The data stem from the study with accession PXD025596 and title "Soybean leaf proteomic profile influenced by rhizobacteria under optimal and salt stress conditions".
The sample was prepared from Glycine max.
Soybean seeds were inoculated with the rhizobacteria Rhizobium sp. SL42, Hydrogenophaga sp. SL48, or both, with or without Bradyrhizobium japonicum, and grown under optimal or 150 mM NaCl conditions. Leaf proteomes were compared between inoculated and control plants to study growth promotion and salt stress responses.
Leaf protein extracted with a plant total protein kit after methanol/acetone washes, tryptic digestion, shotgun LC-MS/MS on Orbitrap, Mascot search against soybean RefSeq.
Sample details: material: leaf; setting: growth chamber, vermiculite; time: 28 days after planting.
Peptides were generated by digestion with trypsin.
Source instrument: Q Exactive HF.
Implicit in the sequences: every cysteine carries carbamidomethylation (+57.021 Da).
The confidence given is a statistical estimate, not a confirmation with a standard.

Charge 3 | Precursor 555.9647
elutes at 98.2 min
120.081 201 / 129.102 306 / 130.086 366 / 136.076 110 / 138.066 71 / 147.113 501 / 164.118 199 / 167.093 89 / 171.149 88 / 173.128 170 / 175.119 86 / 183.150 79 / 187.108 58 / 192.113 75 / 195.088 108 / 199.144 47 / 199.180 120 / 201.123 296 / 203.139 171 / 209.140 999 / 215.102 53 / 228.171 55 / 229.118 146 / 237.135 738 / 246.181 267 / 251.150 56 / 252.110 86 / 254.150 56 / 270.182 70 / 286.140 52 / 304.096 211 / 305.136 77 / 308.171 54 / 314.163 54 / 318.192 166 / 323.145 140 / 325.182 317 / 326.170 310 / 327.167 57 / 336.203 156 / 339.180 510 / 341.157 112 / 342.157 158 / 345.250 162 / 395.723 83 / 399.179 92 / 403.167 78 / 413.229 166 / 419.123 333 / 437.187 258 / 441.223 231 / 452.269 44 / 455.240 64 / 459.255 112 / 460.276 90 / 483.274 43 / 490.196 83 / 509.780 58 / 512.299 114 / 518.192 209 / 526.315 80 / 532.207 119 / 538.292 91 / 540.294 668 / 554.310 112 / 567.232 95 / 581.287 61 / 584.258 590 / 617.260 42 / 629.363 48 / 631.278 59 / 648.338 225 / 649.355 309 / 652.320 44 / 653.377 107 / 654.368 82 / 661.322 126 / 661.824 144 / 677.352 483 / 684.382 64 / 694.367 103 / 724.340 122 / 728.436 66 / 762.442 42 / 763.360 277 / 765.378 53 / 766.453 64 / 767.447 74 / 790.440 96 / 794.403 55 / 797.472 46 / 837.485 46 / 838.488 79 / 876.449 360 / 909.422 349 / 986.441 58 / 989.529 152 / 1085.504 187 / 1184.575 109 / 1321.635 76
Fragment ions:
* 209.140 = a2
* 237.135 = b2
* 540.294 = b5
* 339.180 = b6++
* 147.113 = y1
* 677.352 = b6
* 130.086 = y1-NH3
* 876.449 = y8
* 419.123 = DGMD internal
* 649.355 = a6
* 129.102 = y1-H2O
* 201.123 = ID-CO internal
* 763.360 = y7
* 246.181 = y2
* 441.223 = VFGH internal
* 648.338 = y6
* 304.096 = DGM internal
* 120.081 = imm F
* 173.128 = y3++
* 318.192 = b3-H2O
* 345.250 = y3
* 342.157 = FGH internal
* 336.203 = b3
* 989.529 = y9
* 229.118 = ID internal
* 661.824 = b12++ iso1
* 661.322 = b12++
* 512.299 = a5
* 195.088 = GH internal
* 790.440 = b7
* 538.292 = b10++
* 460.276 = y4
* 167.093 = GH-CO internal
* 171.149 = VV-CO internal
* 395.723 = b7++
* 403.167 = GMDV internal
* 1321.635 = b12
* 455.240 = FGHI internal
* 509.780 = b9++
* 187.108 = DV-CO internal
* 251.150 = HI internal
* 228.171 = y2-H2O
* 308.171 = GHI internal
* 215.102 = DV internal
* 286.140 = IDG internal
* 199.144 = VV internal
* 652.320 = b12-H2O++
* 483.274 = b4
* 762.442 = a7
Peptide call: HVVFGHIIDGMDVVK - 99%
Mods: none
Molecular formula: C76H120N20O20S
Calculated mass: 1664.8708 Da
Mass error: +0.9 ppm
Neutral mass: 1664.872 Da
Order taken from the database: H1-V2